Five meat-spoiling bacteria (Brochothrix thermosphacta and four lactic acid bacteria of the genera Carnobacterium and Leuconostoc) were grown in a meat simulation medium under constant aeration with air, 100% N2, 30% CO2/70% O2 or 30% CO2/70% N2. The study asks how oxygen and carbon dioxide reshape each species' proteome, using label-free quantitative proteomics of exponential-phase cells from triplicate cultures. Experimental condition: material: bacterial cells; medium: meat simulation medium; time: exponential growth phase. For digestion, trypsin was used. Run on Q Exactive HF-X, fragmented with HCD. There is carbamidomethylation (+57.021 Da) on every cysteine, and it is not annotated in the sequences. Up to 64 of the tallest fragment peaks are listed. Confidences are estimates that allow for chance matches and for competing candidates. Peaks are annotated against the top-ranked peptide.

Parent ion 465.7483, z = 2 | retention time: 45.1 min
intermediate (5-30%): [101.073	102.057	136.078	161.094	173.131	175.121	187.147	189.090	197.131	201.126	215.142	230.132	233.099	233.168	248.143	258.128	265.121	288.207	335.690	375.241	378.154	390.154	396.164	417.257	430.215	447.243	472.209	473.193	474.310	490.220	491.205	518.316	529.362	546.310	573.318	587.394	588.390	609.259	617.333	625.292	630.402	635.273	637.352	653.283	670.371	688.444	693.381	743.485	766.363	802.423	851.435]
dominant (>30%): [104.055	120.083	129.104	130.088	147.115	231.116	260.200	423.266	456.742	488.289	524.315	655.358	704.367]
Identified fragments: 147.115 is y1 +K | 260.200 is y2 +L | 423.266 is y3 +Y | 524.315 is y4 +T | 655.358 is y5 +M | 802.423 is y6 +F | 129.104 is y1-H2O | 130.088 is y1-NH3 | 637.352 is y5-H2O | 258.128 is b2-H2O | 390.154 is b3-NH3 | 490.220 is b4-H2O | 491.205 is b4-NH3 | 653.283 is b5-H2O | 766.363 is b6-H2O | 101.073 is a1 | 248.143 is a2 | 456.742 is precursor-H2O^2 | 233.099 is internal-MT | 265.121 is internal-TY | 378.154 is internal-MTY-H2O | 396.164 is internal-MTY | 104.055 is imm. M | 120.083 is imm. F | 136.078 is imm. Y
Proposed peptide: QFMTYLK (prob. 99%)
Modified residues: none; Formula: C44H67N9O11S; Calculated monoisotopic mass: 929.4681 Da; Precursor mass error: +15.0 ppm; Explained intensity: 53%; Backbone bonds with an ion: 6 of 6; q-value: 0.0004; Residues the ladder does not order: none